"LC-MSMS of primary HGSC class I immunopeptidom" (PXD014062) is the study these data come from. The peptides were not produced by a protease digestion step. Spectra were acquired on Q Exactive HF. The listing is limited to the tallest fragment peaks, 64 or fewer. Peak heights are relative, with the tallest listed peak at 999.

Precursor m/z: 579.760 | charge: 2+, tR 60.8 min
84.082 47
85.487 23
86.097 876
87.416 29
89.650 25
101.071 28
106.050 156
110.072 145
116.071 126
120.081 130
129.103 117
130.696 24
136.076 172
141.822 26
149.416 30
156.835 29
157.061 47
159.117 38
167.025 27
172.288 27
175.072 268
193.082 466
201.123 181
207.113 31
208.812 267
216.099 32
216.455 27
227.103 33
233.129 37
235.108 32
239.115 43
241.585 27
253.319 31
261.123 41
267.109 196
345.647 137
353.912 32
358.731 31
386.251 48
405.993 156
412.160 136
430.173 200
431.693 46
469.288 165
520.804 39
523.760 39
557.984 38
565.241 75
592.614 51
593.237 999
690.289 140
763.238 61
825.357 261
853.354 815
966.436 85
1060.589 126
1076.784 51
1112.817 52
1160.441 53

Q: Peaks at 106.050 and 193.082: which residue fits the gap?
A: That is a gap of 87.032, so it matches serine (S) (residue mass 87.032).

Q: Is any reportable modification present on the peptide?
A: Negative.

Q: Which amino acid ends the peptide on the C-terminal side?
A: S, that is, serine.

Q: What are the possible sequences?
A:
- HEYYPYLSS - confident, 99%

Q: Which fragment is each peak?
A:
y1 106.050
y2 193.082
b2 267.109
b3 430.173
b4 593.237
b5 690.289
b5^2 345.647
b6 853.354
b7 966.436
y2-18 175.072
b3-18 412.160
a2 239.115
a4 565.241
a6 825.357
LS internal 201.123
YP-28 internal 233.129
YP internal 261.123
imm. L/I 86.097
imm. H 110.072
imm. Y 136.076